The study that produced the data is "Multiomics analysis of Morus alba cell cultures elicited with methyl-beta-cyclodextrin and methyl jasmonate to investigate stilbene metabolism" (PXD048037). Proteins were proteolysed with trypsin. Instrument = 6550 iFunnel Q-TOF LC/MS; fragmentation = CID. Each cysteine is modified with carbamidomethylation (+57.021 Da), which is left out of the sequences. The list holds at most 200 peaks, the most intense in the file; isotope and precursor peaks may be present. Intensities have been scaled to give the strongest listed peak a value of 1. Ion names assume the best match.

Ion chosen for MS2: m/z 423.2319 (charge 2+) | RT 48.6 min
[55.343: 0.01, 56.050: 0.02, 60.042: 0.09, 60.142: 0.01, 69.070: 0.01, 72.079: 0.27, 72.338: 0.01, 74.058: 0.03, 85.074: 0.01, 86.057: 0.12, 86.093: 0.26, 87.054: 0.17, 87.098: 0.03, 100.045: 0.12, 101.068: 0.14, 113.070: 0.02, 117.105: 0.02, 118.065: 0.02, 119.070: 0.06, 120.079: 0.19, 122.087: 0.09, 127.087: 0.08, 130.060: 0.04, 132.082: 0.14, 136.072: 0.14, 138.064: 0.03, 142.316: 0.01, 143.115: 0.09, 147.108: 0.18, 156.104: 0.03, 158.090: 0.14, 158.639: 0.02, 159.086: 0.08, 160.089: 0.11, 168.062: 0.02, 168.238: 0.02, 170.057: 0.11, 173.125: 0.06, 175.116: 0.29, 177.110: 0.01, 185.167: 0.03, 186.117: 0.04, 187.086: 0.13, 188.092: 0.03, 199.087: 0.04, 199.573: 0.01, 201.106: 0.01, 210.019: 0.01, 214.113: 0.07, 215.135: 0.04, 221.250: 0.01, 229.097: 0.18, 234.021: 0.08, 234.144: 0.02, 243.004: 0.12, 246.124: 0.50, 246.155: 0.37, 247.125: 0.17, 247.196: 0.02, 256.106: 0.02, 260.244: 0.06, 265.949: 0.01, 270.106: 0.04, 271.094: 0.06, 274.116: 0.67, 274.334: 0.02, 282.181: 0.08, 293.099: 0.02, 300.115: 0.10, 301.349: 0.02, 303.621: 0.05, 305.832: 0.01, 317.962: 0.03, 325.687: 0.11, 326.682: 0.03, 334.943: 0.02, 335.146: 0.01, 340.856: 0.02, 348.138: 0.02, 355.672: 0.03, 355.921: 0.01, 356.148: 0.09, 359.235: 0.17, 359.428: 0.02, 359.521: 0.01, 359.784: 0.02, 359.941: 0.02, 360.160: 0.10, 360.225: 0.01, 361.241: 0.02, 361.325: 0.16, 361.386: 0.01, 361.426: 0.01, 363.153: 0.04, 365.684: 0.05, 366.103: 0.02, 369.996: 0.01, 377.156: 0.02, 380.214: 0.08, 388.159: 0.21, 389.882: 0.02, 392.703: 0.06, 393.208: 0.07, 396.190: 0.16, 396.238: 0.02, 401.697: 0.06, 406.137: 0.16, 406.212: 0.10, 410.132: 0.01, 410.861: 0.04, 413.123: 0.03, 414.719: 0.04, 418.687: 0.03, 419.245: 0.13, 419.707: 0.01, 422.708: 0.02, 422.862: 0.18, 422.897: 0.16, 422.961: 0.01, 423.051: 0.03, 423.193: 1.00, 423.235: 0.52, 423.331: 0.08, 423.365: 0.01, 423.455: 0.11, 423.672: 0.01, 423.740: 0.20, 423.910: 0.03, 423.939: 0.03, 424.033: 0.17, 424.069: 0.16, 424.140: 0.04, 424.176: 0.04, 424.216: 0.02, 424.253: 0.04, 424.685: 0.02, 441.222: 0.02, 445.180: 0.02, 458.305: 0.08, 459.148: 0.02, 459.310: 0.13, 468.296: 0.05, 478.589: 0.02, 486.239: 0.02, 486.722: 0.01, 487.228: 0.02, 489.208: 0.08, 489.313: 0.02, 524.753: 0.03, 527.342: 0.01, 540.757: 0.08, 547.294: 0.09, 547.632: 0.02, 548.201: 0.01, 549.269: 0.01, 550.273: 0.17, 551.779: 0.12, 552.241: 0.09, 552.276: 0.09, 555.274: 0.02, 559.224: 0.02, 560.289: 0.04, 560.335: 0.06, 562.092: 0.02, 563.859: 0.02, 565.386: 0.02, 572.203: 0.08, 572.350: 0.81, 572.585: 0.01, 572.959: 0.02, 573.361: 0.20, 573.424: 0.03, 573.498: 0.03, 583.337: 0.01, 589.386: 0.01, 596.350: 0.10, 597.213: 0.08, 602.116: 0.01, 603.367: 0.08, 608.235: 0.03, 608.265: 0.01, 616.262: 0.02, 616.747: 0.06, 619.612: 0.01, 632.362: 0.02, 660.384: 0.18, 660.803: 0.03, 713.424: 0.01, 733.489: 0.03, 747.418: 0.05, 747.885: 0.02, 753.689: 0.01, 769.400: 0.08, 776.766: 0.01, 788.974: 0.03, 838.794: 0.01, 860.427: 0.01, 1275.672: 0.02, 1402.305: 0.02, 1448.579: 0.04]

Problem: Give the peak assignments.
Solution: y1 +R = 175.116, y2 +A = 246.155, y3 +L = 359.235, y4 +V = 458.305, y5 +N = 572.350, b2 +SW = 274.116, b3 +N = 388.159, b4 +V = 487.228, y1-NH3 = 158.090, b2-H2O = 256.106, a2 = 246.124, a3 = 360.160, p-NH3^2 = 414.719, p^2 = 423.235, imm. V = 72.079, imm. L/I = 86.093, imm. N = 87.054, imm. L/I iso1 = 87.098, a2 iso1 = 247.125

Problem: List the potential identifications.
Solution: SWNVLAR - high

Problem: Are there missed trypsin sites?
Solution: Missed sites: 0.

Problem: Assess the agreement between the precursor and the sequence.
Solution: Calc. m/z 423.2350, error -7.4 ppm.